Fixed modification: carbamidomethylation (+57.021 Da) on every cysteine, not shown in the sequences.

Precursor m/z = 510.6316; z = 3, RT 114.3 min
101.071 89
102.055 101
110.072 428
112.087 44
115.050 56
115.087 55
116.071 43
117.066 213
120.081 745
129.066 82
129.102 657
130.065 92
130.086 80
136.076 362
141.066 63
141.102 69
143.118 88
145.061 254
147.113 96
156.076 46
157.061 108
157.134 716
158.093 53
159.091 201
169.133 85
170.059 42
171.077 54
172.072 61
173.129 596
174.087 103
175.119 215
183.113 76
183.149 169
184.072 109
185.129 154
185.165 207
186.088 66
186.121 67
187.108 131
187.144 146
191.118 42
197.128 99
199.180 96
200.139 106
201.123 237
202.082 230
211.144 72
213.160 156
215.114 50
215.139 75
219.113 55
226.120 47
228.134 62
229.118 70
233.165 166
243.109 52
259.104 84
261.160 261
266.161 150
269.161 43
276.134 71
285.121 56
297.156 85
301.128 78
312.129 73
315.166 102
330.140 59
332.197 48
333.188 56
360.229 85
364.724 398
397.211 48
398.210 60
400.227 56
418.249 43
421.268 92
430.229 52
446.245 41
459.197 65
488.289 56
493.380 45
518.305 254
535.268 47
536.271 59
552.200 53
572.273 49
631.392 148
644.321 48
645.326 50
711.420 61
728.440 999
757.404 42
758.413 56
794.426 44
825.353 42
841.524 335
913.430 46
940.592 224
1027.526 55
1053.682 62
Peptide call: SGGGAFLVLPLGKTGR (0.99)
Modifications: none | Molecular formula: C69H116N20O19 | Error: +0.3 ppm | Intensity explained: 39% | Bond coverage: 12 of 15 | Organism: Homo sapiens | Measured neutral mass: 1528.873 Da
Fragment matches: {"y7": 728.44, "imm. F": 120.08, "y7²⁺": 364.72, "y8": 841.52, "b2": 145.06, "y5": 518.31, "b3": 202.08, "y9": 940.59, "y1": 175.12, "a2": 117.07, "y6": 631.39, "b3-H2O": 184.07, "a3": 174.09, "y8²⁺": 421.27, "internal-FLV": 360.23, "b4": 259.10, "b5-H2O": 312.13, "internal-GAF": 276.13, "internal-GGA": 186.09, "b6-H2O": 459.20, "y10": 1053.68, "y7-NH3": 711.42, "internal-GGG": 172.07, "b5": 330.14, "y3": 333.19, "y1-NH3": 158.09, "internal-GGGA": 243.11, "y2-NH3": 215.11, "internal-AFL": 332.20, "imm. R-NH3": 112.09}

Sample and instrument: Source species: Homo sapiens. Recorded for this sample: material: peripheral blood mononuclear cells; treatment: inflammatory stimulation plus dexamethasone; extract: cytoplasmic proteins. These are HCD spectra.